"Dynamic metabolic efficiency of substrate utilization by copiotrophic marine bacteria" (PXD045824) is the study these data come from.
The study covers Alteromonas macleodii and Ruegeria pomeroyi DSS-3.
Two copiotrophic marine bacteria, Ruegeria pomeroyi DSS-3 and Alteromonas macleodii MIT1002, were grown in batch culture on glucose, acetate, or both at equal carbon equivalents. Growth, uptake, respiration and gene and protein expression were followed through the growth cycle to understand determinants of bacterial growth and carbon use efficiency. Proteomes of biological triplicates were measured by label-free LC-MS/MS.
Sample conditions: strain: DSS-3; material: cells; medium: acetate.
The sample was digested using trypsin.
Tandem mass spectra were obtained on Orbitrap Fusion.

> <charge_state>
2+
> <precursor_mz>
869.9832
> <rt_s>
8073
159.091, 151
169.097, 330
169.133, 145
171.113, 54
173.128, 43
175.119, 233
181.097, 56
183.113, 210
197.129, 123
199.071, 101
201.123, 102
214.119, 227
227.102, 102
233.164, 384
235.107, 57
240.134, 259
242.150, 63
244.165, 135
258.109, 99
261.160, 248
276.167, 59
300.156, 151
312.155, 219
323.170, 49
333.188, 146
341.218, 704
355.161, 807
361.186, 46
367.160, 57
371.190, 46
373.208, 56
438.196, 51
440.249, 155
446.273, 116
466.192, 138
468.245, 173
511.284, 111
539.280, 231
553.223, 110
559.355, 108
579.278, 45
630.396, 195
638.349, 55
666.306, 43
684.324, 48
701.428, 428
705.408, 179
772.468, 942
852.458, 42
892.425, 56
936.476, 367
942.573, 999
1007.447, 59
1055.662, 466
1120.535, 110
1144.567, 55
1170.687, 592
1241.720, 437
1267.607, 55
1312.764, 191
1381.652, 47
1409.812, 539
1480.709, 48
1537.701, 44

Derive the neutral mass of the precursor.
In daltons, 1737.952, from (m/z − 1.00728) × 2.

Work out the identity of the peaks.
942.573 y10; 772.468 y8; 355.161 int. PAAD; 1170.687 y12; 1409.812 y15; 1055.662 y11; 1241.720 y13; 701.428 y7; 169.097 int. PA; 240.134 int. PAA; 175.119 y1; 539.280 int. PAADLA; 214.119 int. AAA; 312.155 b3-H2O; 183.113 b2-H2O; 630.396 y6; 1312.764 y14; 705.408 y15²⁺; 468.245 int. PAADL; 300.156 int. ADL; 333.188 y3; 446.273 y4; 559.355 y5; 201.123 b2; 227.102 int. EP; 258.109 int. AAD; 242.150 int. AVA; 171.113 int. AV; 684.324 b7; 371.190 int. AADL; 666.306 b7-H2O; 173.128 a2

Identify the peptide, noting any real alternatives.
ISEPAADLAVAAALLSAR
Confidence in the match: 0.90
Likely also present: FIVNFIDSWYDPPK [z=2] - 244.165 y2; 261.160 b2; 341.218 y3; 892.425 y7; 1007.447 y8; 1120.535 y9; 1267.607 y10; 1381.652 y11; 1480.709 y12